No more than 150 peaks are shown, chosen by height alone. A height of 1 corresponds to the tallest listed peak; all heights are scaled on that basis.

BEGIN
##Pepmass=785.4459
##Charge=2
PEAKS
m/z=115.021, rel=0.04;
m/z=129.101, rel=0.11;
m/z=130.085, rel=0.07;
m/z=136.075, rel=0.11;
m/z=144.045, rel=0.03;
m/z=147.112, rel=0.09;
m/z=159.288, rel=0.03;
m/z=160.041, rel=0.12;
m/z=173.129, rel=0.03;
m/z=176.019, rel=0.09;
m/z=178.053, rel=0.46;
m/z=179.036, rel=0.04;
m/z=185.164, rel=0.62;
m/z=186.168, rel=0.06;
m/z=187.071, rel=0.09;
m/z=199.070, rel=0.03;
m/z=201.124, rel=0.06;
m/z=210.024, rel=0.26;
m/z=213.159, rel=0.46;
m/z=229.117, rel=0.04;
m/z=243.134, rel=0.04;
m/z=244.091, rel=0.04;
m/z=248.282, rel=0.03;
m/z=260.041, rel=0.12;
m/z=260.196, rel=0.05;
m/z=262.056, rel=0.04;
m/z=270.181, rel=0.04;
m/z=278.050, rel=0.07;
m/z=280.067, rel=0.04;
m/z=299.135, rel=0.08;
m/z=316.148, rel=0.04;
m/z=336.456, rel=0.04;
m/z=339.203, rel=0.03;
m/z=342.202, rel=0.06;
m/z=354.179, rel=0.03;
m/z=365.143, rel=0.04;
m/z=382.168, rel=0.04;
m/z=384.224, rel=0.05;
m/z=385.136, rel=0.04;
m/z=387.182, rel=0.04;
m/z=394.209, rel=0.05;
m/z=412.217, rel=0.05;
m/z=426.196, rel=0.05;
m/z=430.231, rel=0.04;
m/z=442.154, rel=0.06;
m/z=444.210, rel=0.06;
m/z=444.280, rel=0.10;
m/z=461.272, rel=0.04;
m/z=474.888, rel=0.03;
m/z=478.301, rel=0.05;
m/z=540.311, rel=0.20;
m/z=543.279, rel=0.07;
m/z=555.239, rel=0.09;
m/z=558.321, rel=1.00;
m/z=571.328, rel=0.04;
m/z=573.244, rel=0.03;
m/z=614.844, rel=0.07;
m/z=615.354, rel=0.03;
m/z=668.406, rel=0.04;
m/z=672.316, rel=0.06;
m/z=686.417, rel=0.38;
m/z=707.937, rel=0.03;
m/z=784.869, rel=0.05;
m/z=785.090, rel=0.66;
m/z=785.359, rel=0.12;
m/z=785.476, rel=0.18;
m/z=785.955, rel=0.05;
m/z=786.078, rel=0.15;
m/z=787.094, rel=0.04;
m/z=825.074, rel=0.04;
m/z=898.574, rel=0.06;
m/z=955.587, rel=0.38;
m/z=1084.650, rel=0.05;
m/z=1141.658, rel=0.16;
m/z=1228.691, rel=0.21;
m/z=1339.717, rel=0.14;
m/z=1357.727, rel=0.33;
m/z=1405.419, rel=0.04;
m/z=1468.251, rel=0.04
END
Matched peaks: 147.112 -> y1; 260.196 -> y2; 461.272 -> y5; 558.321 -> y6; 686.417 -> y7; 898.574 -> y9; 955.587 -> y10; 478.301 -> y10^2; 1084.650 -> y11; 1141.658 -> y12; 571.328 -> y12^2; 1228.691 -> y13; 614.844 -> y13^2; 1357.727 -> y14; 213.159 -> b2; 342.202 -> b3; 672.316 -> b7; 129.101 -> y1-H2O; 130.085 -> y1-NH3; 540.311 -> y6-H2O; 668.406 -> y7-H2O; 1339.717 -> y14-H2O; 185.164 -> a2; 173.129 -> int(SL-CO); 187.071 -> int(GE); 201.124 -> int(SL); 229.117 -> int(VE); 244.091 -> int(GEG); 270.181 -> int(GLV); 299.135 -> int(PGGS); 316.148 -> int(VES); 412.217 -> int(PGGSL); 186.168 -> a2 13C
Hits: {"LVESGEGLVKPGGSLK": "99%"}
Molecular formula: C69H120N18O23
Calculated mass: 1568.8774 Da
Cleavages seen: 11 of 15
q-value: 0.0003
Precursor neutral mass: 1568.877 Da
Order not shown by the fragments: L1-V2, L8-V9, G12-S14

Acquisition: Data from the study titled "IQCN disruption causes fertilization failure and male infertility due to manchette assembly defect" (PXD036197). The material is from Mus musculus. Conditions of this sample: strain: C57BL/6J; material: testis; time: 8 weeks of age; extract: calmodulin immunoprecipitation eluate. Proteolytic enzyme: trypsin. The instrument was Q Exactive HF. Fragment peaks have been charge-reduced to 1+ wherever their charge could be determined.